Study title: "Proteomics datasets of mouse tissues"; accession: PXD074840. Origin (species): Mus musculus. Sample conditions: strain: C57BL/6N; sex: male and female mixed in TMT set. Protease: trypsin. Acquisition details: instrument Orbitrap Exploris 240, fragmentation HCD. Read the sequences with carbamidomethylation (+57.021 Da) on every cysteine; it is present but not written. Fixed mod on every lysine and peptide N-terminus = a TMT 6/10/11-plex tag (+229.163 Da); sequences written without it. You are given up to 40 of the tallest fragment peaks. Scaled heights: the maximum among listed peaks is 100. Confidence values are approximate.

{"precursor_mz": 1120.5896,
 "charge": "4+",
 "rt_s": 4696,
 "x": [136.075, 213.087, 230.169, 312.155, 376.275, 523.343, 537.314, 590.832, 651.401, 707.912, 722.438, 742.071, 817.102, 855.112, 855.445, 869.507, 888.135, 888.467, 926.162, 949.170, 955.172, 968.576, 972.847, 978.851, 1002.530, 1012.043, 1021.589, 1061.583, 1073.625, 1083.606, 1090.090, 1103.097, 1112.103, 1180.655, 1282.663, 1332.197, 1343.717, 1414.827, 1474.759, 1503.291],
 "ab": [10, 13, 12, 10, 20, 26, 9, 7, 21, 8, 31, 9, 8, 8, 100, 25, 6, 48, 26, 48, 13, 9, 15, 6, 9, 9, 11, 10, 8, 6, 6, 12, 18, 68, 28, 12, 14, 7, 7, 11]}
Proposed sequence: ELEKDLIDRHGEEVTPEDVLSAAMYPDVFAQFK
How sure: 99%
Modified residues: only the fixed ones
Explained intensity: 86%
Cleavages seen: 21 of 32
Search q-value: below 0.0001
Fragment matches:
136.08: imm. Y
213.09: int PD
230.17: intact tag
312.16: int PDV
376.28: y(1)
523.34: y(2)
537.31: b(5)(2+)
590.83: y(8)(2+)
651.40: y(3)
707.91: b(8)(2+)
722.44: y(4)
817.10: b(17)(3+)
855.45: b(18)(3+)
869.51: y(5)
888.47: b(19)(3+)
926.16: b(20)(3+)
955.17: b(21)(3+)
968.58: y(6)
978.85: b(22)(3+)
1002.53: b(23)(3+)
1012.04: b(13)(2+)
1061.58: b(14)(2+)
1073.63: b(5)
1083.61: y(7)
1103.10: b(15)-H2O(2+)
1112.10: b(15)(2+)
1180.66: y(8)
1282.66: b(18)(2+)
1332.20: b(19)(2+)
1343.72: y(9)
1414.83: b(8)
1474.76: y(10)
1503.29: b(23)(2+)